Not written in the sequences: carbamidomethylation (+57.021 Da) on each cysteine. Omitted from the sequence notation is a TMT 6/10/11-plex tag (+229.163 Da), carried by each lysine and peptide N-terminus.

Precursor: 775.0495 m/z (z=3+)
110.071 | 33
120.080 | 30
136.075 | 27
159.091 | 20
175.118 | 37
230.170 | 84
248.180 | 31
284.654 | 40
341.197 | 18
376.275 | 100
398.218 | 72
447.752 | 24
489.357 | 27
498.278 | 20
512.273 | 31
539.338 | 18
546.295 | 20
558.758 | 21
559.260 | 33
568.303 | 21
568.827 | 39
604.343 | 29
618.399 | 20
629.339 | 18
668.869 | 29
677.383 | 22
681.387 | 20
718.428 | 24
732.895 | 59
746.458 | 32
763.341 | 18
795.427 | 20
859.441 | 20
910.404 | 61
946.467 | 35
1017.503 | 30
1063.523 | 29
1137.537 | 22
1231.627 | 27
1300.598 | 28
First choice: SHNLNVEYNIFEGLECR
Probability: 99%
Error: +0.0 ppm
Share of listed intensity explained: 46%
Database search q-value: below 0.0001
Residues whose order the peaks leave open: S1-N3, N9-I10, E12-C16
Annotated peaks: 110.071 is immonium H; 120.080 is immonium F; 136.075 is immonium Y; 175.118 is y1; 230.170 is cleaved tag; 284.654 is b3^2; 341.197 is b4^2; 398.218 is b5^2; 447.752 is b6^2; 512.273 is b7^2; 559.260 is y4-18; 568.303 is b3; 681.387 is b4; 763.341 is y6; 795.427 is b5; 910.404 is y7; 1137.537 is y9

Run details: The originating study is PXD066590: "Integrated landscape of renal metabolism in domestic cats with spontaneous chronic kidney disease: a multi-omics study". Species sampled: Felis catus. Sample conditions: material: kidney cortex. The peptides result from digestion with trypsin. MS/MS acquired on Orbitrap Fusion Lumos.